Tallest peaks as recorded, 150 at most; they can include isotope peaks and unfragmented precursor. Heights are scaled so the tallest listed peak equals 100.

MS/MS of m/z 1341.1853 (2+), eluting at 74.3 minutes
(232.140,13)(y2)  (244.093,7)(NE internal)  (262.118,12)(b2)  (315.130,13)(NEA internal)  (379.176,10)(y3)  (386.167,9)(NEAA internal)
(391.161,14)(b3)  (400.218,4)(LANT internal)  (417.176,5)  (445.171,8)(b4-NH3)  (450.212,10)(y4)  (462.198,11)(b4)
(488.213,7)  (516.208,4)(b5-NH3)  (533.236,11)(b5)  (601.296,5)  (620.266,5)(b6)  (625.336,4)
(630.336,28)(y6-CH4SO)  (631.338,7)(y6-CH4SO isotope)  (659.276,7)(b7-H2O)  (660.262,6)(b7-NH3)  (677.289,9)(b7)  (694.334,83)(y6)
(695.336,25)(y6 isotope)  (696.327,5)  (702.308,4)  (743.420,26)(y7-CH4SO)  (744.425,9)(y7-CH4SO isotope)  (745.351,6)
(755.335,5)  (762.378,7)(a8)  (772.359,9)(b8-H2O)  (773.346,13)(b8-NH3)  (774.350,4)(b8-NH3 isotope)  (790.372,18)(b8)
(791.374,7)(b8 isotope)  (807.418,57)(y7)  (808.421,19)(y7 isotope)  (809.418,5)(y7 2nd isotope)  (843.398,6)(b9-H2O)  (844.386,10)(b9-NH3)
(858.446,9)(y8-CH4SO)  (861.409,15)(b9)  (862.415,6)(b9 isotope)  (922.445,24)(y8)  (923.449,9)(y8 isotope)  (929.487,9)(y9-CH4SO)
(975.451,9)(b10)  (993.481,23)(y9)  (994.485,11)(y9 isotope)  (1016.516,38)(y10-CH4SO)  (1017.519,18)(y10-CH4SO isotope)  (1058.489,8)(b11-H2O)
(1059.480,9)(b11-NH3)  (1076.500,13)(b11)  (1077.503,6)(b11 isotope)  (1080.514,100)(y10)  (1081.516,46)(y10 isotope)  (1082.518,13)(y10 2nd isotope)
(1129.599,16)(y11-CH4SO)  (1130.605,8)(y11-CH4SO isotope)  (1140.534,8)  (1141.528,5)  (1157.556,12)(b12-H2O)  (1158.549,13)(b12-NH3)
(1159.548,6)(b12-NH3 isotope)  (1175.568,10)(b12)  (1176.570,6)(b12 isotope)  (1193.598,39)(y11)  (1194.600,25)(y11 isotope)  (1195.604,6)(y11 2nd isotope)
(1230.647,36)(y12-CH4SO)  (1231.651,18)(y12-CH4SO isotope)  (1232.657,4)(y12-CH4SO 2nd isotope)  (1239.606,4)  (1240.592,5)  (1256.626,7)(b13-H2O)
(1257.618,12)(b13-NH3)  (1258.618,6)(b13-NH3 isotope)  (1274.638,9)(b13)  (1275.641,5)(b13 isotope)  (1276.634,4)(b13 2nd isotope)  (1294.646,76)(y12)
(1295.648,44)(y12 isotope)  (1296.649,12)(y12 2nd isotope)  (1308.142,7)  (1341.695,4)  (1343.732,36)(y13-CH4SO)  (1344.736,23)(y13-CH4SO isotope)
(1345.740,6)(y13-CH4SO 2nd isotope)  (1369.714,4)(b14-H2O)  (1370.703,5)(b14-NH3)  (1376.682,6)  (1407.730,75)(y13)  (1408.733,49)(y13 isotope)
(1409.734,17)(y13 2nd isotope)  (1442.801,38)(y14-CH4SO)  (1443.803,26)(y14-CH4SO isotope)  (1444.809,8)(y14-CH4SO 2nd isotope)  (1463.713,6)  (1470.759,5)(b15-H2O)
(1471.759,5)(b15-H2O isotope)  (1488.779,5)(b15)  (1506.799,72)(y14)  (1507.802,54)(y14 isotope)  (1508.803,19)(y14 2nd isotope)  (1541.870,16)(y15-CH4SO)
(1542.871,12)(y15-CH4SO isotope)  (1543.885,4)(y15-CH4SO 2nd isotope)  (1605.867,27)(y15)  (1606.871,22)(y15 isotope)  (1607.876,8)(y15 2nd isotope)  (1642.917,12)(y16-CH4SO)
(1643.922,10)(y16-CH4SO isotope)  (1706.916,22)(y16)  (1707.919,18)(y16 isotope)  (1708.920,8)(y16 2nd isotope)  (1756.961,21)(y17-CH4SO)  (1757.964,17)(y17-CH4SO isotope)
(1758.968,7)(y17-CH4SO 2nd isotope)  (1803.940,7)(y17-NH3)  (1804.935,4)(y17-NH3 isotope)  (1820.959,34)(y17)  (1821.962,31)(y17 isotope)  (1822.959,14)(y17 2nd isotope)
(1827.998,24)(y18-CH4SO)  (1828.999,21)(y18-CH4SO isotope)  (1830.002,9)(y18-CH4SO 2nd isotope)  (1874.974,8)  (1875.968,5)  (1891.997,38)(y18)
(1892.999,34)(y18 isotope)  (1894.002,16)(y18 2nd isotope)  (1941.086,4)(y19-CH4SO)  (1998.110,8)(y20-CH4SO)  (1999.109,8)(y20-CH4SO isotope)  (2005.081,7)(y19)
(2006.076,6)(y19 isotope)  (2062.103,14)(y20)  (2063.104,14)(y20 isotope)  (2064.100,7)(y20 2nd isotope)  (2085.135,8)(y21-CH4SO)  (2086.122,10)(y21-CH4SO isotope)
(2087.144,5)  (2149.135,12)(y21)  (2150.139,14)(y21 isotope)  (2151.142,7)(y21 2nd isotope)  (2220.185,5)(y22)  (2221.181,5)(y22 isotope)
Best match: FNEAASGLANTVVLTISADLPFAM[Oxidation]GR (0.99)
Mods: oxidation on M24
Molecular formula: C118H189N31O38S
Theoretical neutral mass: 2680.3531 Da
Error: +1.1 ppm
Share of listed intensity explained: 96%
Cleavages seen: 22 of 25
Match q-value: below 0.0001
Source protein: Thiol peroxidase (tpx, Q0K6X1)
Position in protein: 67-92
Organism: Cupriavidus necator
Neutral mass: 2680.356 Da

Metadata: Species sampled: Cupriavidus necator H16. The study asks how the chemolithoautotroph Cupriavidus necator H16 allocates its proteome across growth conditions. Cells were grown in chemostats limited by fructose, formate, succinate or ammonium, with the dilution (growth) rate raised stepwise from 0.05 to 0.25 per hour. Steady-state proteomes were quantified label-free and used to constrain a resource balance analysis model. Experimental condition: strain: H16 (DSM 428); genome: GCA_000009285.2; material: whole cells; setting: chemostat steady state; medium: minimal medium, ammonium limitation (fructose carbon source); dilution rate: 0.25 per hour. Peptides were produced with trypsin as the protease. MS/MS on Q Exactive HF, fragmentation by HCD.